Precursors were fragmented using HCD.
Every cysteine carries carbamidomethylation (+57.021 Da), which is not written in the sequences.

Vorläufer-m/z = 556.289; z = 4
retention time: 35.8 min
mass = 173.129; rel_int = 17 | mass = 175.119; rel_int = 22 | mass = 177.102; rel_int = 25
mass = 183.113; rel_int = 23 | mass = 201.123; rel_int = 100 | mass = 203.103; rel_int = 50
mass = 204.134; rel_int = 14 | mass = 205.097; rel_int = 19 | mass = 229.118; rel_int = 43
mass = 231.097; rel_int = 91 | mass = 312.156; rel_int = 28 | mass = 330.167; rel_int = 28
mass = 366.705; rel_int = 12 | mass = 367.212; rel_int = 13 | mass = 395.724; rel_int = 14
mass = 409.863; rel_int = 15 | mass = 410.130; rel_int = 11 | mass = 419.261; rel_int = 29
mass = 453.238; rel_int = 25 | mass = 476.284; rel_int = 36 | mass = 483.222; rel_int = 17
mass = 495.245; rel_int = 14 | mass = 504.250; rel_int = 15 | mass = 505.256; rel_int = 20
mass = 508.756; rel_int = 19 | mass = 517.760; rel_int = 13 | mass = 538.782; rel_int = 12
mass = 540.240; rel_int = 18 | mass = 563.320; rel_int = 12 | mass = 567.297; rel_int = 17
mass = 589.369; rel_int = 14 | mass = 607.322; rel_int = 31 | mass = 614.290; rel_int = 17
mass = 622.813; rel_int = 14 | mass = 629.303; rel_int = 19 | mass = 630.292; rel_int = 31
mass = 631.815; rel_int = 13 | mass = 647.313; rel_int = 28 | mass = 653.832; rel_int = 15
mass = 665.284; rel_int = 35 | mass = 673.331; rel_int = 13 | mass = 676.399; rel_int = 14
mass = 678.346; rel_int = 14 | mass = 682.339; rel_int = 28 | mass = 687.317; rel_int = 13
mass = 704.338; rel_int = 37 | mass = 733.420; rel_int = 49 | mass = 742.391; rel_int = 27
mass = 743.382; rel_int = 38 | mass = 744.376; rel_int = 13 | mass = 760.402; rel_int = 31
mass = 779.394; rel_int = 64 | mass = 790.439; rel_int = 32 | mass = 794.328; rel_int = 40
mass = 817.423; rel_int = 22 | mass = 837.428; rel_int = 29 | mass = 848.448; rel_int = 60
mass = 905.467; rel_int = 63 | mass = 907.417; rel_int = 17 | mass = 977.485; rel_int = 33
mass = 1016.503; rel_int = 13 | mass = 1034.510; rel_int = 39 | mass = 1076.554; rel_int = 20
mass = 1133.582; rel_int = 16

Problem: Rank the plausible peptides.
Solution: QKGADFLVTEVEN[Deamidated]GGSLGSKKG
Probability: 99%
Next best: none close

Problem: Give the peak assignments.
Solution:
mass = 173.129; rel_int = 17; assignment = ? | mass = 175.119; rel_int = 22; assignment = ? | mass = 177.102; rel_int = 25; assignment = ?
mass = 183.113; rel_int = 23; assignment = ? | mass = 201.123; rel_int = 100; assignment = ? | mass = 203.103; rel_int = 50; assignment = ?
mass = 204.134; rel_int = 14; assignment = y2 | mass = 205.097; rel_int = 19; assignment = ? | mass = 229.118; rel_int = 43; assignment = ?
mass = 231.097; rel_int = 91; assignment = ? | mass = 312.156; rel_int = 28; assignment = VTE-H2O internal | mass = 330.167; rel_int = 28; assignment = VTE internal
mass = 366.705; rel_int = 12; assignment = ? | mass = 367.212; rel_int = 13; assignment = y8²⁺ | mass = 395.724; rel_int = 14; assignment = y9²⁺
mass = 409.863; rel_int = 15; assignment = ? | mass = 410.130; rel_int = 11; assignment = ? | mass = 419.261; rel_int = 29; assignment = y4
mass = 453.238; rel_int = 25; assignment = y10²⁺ | mass = 476.284; rel_int = 36; assignment = y5 | mass = 483.222; rel_int = 17; assignment = b5-NH3
mass = 495.245; rel_int = 14; assignment = ? | mass = 504.250; rel_int = 15; assignment = ? | mass = 505.256; rel_int = 20; assignment = ?
mass = 508.756; rel_int = 19; assignment = y11-H2O²⁺ | mass = 517.760; rel_int = 13; assignment = y11²⁺ | mass = 538.782; rel_int = 12; assignment = ?
mass = 540.240; rel_int = 18; assignment = ? | mass = 563.320; rel_int = 12; assignment = ? | mass = 567.297; rel_int = 17; assignment = y12²⁺
mass = 589.369; rel_int = 14; assignment = y6 | mass = 607.322; rel_int = 31; assignment = ? | mass = 614.290; rel_int = 17; assignment = ?
mass = 622.813; rel_int = 14; assignment = y13-H2O²⁺ | mass = 629.303; rel_int = 19; assignment = b6-H2O | mass = 630.292; rel_int = 31; assignment = b6-NH3
mass = 631.815; rel_int = 13; assignment = y13²⁺ | mass = 647.313; rel_int = 28; assignment = b6 | mass = 653.832; rel_int = 15; assignment = ?
mass = 665.284; rel_int = 35; assignment = ? | mass = 673.331; rel_int = 13; assignment = y14-H2O²⁺ | mass = 676.399; rel_int = 14; assignment = y7
mass = 678.346; rel_int = 14; assignment = ? | mass = 682.339; rel_int = 28; assignment = y14²⁺ | mass = 687.317; rel_int = 13; assignment = ?
mass = 704.338; rel_int = 37; assignment = ? | mass = 733.420; rel_int = 49; assignment = y8 | mass = 742.391; rel_int = 27; assignment = b7-H2O
mass = 743.382; rel_int = 38; assignment = ? | mass = 744.376; rel_int = 13; assignment = ? | mass = 760.402; rel_int = 31; assignment = b7
mass = 779.394; rel_int = 64; assignment = ? | mass = 790.439; rel_int = 32; assignment = y9 | mass = 794.328; rel_int = 40; assignment = ?
mass = 817.423; rel_int = 22; assignment = ? | mass = 837.428; rel_int = 29; assignment = ? | mass = 848.448; rel_int = 60; assignment = ?
mass = 905.467; rel_int = 63; assignment = y10 | mass = 907.417; rel_int = 17; assignment = ? | mass = 977.485; rel_int = 33; assignment = ?
mass = 1016.503; rel_int = 13; assignment = y11-H2O | mass = 1034.510; rel_int = 39; assignment = y11 | mass = 1076.554; rel_int = 20; assignment = ?
mass = 1133.582; rel_int = 16; assignment = y12

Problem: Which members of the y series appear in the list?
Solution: y2, y4, y5, y6, y7, y8, y9, y10, y11, y12, y13 and y14.